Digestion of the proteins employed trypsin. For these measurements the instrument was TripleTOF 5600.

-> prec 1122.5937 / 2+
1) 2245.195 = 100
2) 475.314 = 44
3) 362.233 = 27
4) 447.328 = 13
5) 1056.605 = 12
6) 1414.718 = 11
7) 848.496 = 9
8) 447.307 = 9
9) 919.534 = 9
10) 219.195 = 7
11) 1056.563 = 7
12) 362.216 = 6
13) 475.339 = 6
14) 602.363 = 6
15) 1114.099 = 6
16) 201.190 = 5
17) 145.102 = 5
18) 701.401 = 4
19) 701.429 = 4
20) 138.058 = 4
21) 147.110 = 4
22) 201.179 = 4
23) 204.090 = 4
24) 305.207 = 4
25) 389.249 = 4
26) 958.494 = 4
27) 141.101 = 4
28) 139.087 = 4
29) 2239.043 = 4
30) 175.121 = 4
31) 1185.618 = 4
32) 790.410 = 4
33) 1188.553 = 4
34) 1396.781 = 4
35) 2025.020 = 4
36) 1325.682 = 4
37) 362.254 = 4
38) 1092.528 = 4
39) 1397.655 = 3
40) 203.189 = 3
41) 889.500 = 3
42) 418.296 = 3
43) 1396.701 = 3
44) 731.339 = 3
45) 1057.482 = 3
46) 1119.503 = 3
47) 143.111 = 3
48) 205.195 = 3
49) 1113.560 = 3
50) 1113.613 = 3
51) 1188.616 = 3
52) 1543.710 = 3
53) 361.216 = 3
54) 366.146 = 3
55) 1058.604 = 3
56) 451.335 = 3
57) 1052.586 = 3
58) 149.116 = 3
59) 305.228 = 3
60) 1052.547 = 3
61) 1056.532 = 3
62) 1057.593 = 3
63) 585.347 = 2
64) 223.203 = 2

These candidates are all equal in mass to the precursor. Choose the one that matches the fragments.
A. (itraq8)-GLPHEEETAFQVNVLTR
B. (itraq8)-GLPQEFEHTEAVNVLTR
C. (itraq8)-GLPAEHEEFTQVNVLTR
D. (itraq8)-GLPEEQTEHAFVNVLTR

D = (itraq8)-GLPEEQTEHAFVNVLTR. b and y ions matched to peaks: 6 for A, 6 for B, 6 for C and 15 for D.

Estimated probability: 0.99
What each peak is: y1 = 175.121; b1 = 362.233; y3 = 389.249; a2 = 447.328; b2 = 475.314; y5-NH3 = 585.347; y5 = 602.363; b4 = 701.401; y6 = 701.429; y7 = 848.496; y8 = 919.534; y9 = 1056.605; precursor-H2O++ = 1113.613; precursor-NH3++ = 1114.099; y10 = 1185.618; b8 = 1188.616; b9 = 1325.682; b10 = 1396.701; y12 = 1414.718